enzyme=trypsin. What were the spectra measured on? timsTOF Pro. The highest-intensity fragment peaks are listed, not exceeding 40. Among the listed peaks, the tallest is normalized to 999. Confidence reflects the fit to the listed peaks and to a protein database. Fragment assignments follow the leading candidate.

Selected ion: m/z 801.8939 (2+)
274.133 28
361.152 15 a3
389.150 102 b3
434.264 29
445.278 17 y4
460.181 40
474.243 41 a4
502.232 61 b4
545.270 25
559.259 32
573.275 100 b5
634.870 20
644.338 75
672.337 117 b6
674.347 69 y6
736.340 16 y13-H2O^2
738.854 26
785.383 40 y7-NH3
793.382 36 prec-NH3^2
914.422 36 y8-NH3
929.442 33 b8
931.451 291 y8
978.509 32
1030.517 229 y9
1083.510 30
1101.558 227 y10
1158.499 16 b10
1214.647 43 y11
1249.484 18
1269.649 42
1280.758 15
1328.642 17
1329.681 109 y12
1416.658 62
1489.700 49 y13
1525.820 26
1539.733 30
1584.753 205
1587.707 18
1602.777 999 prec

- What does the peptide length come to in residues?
  14 amino acid residues.

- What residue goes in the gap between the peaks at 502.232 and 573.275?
  It works out to 71.043, which fits alanine (A) (residue mass 71.037).

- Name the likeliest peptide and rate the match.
  LC[+57.0215]DIAVEQNDANLK
Certainty: 0.99